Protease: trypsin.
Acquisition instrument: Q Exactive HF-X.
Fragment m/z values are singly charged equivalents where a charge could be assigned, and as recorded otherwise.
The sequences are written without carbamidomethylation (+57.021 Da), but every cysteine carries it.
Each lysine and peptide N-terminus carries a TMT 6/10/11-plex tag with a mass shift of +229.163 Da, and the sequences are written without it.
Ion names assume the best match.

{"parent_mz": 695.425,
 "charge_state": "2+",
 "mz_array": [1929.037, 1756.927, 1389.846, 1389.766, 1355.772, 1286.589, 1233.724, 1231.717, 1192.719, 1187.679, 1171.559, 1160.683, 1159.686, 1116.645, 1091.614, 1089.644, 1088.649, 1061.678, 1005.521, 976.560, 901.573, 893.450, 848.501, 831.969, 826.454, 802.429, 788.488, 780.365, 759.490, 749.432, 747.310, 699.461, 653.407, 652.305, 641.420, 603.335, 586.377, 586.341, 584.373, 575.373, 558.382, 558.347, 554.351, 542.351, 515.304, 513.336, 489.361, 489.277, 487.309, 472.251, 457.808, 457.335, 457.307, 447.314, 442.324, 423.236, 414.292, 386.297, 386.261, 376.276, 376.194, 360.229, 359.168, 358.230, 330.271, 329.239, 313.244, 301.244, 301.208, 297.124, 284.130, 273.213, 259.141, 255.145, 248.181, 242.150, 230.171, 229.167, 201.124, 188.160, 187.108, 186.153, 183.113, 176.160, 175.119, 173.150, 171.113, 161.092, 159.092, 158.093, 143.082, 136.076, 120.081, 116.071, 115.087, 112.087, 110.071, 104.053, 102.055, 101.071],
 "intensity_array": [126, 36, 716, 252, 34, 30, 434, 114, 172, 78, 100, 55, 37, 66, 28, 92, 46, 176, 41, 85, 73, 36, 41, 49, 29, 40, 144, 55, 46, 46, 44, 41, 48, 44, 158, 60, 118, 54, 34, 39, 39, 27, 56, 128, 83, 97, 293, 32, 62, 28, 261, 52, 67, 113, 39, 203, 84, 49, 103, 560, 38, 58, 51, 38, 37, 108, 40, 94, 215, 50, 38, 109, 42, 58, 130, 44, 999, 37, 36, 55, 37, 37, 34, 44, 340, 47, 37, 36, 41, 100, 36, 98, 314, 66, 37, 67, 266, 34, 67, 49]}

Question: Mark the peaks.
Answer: imm(Q) 101.071 | imm(R-NH3) 112.087 | imm(F) 120.081 | y1-NH3 158.093 | y1 175.119 | whole tag 230.171 | a1 273.213 | b1 301.208 | y4-NH3 359.168 | int. VFL 360.229 | y4 376.194 | a2 386.297 | b2 414.292 | y5-NH3 472.251 | y5 489.277 | b3 542.351 | b4 641.420 | y7 749.432 | b5 788.488 | y8 848.501 | b6 901.573 | y9 976.560 | y10 1089.644 | prec 1389.846

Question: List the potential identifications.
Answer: AIQVFLLGGSR - 99%

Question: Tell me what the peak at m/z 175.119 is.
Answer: The peak at m/z 175.119 is assigned to y1, which represents the last residue (R), charge 1+.